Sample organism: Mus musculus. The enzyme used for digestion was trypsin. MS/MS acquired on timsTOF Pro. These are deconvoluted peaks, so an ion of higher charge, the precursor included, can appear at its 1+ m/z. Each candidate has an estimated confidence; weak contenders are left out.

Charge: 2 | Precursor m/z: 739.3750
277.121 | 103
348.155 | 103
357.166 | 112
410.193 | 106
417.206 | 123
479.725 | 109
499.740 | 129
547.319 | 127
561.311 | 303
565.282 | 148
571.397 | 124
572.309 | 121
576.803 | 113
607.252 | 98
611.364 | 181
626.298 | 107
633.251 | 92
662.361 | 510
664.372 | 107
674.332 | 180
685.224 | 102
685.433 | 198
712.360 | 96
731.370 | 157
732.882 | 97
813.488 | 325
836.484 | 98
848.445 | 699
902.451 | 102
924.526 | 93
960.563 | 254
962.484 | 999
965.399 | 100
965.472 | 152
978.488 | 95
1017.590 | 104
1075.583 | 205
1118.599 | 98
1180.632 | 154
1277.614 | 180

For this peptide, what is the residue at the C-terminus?
R, arginine.

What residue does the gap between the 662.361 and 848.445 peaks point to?
They sit 186.084 apart, and that matches tryptophan (W) (residue mass 186.079).

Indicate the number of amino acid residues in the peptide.
Number of residues: 12.

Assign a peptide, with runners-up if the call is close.
1) LSSDINWTC(+57.02)LLR (prob. 0.99)

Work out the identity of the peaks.
y7 (962.484); y6 (848.445); y5 (662.361); y4 (561.311); y8 (1075.583); y11-NH3^2 (674.332); y10 (1277.614)

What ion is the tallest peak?
Identity of m/z 962.484: y7 - the last 7 residues (NWTCLLR), charge 1+.

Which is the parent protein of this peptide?
Coiled-coil domain containing 116 (Ccdc116, A0A338P7I8), residues 494 to 505.

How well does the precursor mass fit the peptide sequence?
From the calculated m/z, 739.3770, an error of -2.7 ppm follows.

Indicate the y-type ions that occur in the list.
y4, y5, y6, y7, y8 and y10.